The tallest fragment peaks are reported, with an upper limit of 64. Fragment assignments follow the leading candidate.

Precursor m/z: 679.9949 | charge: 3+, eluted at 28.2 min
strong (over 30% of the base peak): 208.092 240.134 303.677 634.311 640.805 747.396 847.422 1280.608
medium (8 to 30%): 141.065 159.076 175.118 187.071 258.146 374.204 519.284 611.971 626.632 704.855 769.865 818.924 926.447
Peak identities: 175.118 -> y1 +R | 519.284 -> y4 +EKS | 634.311 -> y5 +D | 747.396 -> y6 +L | 374.204 -> y6++ | 1280.608 -> y11 | 640.805 -> y11++ | 704.855 -> y12++ +K | 847.422 -> y15++ +GVE | 926.447 -> y17++ +GT | 187.071 -> b2 +AD | 159.076 -> a2 | 240.134 -> internal EK-H2O | 258.146 -> internal EK
Best hit: ADGTGVEKPGDYTLDEKSR [0.99]
Modifications: none; Molecular formula: C85H136N24O34; Share of listed intensity explained: 74%; Bond coverage: 8 of 18; Source protein: Protein translocase subunit SecA (secA, A0A2S8J3L3)

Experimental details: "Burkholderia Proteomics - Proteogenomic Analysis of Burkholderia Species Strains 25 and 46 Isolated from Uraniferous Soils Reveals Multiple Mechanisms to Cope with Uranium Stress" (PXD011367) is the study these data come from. organism=Burkholderia sp. H5.7(2011). Recorded for this sample: strain: SRS-46; genome: SAMN08567954; material: cells; treatment: untreated (no uranium); dose: 0 µM uranium; time: 1 day; medium: 4 M medium with 0.04% yeast extract. The peptides come from proteins digested with trypsin. Mass spectrometer used: Q Exactive.